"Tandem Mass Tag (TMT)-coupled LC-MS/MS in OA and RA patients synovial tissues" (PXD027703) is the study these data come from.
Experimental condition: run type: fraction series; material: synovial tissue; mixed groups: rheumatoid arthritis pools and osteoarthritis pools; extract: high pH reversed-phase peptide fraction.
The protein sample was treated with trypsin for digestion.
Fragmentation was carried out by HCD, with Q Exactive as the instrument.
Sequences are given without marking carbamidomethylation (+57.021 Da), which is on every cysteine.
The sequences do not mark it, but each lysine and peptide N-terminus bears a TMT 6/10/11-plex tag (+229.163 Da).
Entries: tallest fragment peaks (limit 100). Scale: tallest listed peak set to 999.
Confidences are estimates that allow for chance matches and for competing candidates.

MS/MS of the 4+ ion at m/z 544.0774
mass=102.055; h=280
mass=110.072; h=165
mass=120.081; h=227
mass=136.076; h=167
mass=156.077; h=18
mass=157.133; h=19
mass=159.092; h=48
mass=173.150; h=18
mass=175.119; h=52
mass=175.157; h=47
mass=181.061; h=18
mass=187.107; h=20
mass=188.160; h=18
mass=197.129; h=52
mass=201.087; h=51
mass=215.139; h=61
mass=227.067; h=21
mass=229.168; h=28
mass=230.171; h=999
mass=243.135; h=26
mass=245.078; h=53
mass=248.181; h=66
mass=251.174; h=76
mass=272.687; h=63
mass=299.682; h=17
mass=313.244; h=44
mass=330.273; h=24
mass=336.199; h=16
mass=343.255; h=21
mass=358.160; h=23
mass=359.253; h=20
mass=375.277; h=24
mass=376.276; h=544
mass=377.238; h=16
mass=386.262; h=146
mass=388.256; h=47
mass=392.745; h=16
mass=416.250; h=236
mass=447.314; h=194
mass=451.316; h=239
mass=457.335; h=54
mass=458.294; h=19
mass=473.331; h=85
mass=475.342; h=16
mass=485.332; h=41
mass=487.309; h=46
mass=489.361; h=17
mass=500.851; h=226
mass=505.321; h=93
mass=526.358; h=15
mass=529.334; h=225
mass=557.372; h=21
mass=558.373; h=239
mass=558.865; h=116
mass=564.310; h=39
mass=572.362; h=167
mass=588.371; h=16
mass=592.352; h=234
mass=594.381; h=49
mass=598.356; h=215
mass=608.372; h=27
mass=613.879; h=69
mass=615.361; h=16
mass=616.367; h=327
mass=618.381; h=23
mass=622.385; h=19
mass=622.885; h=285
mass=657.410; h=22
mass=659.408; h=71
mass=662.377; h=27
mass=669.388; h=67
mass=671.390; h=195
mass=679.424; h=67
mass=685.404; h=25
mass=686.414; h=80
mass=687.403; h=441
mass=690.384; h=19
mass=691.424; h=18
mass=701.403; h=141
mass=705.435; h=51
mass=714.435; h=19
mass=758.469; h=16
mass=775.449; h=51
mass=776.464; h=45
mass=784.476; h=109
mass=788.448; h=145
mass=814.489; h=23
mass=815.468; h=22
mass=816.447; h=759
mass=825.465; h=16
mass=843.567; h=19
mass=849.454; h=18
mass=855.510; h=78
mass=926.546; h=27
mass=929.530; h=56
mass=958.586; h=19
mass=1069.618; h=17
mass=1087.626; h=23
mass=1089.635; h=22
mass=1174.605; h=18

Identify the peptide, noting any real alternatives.
WLSAEIEDVKPAK - confident, 99%

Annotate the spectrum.
376.28 -> y1+ +K | 447.31 -> y2+ +A | 272.69 -> y3++ +P | 451.32 -> y4++ +K | 500.85 -> y5++ +V | 622.89 -> y7++ +ED | 679.42 -> y8++ +I | 416.25 -> b1+ +W | 529.33 -> b2+ +L | 616.37 -> b3+ +S | 687.40 -> b4+ +A | 816.45 -> b5+ +E | 929.53 -> b6+ +I | 815.47 -> b10++ | 359.25 -> y1-NH3+ | 526.36 -> y3-H2O+ | 613.88 -> y7-H2O++ | 598.36 -> b3-H2O+ | 669.39 -> b4-H2O+ | 388.26 -> a1+ | 588.37 -> a3+ | 659.41 -> a4+ | 788.45 -> a5+ | 201.09 -> internal-AE | 215.14 -> internal-EI-CO | 227.07 -> internal-ED-H2O | 243.14 -> internal-EI | 245.08 -> internal-ED | 358.16 -> internal-IED | 457.34 -> internal-VK | 572.36 -> internal-DVK | 701.40 -> internal-EDVK | 102.06 -> imm(E) | 159.09 -> imm(W) | 230.17 -> whole tag